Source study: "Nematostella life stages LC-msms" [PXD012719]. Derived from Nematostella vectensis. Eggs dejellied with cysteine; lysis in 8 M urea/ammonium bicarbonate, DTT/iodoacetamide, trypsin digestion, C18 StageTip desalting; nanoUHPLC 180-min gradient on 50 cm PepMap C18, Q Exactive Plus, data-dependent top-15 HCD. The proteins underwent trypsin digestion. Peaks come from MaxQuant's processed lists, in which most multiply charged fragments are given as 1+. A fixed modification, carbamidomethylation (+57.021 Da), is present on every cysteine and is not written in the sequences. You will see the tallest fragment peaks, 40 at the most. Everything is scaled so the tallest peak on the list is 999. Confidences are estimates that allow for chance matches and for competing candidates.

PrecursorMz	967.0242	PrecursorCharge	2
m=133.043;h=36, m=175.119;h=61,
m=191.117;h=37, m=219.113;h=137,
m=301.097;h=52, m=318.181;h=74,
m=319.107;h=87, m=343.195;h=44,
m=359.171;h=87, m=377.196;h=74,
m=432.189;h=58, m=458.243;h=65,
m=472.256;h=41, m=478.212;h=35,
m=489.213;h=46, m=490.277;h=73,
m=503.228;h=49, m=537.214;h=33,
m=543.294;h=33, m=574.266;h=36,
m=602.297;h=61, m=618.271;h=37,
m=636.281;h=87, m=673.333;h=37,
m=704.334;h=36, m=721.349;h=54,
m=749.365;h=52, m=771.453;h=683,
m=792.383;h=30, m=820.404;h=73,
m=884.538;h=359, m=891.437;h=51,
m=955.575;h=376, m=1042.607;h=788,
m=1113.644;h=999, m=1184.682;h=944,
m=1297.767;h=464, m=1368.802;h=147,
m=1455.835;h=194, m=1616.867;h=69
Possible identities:
  FAVCSALAASALPALIMAR - very strong
Modified residues: only the fixed ones
Elemental formula: C86H145N23O23S2
Calculated monoisotopic mass: 1932.0325 Da
Precursor mass error: +0.7 ppm
Matched intensity: 90%
Bond coverage: 14 of 18
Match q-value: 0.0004
Species: Nematostella vectensis
Neutral mass: 1932.034 Da
Order not shown by the fragments: F1-A2, P13-L15, M17-A18
Ions assigned:
133.043: immonium C(cam)
175.119: y1
191.117: a2
219.113: b2
301.097: int(CSA-H2O)
318.181: b3
319.107: int(CSA)
343.195: int(SALA)
377.196: y3
432.189: int(CSAL)
478.212: b4
490.277: y4
618.271: b6-H2O
636.281: b6
749.365: b7
771.453: y7
820.404: b8
884.538: y8
891.437: b9
955.575: y9
1042.607: y10
1113.644: y11
1184.682: y12
1297.767: y13
1368.802: y14
1455.835: y15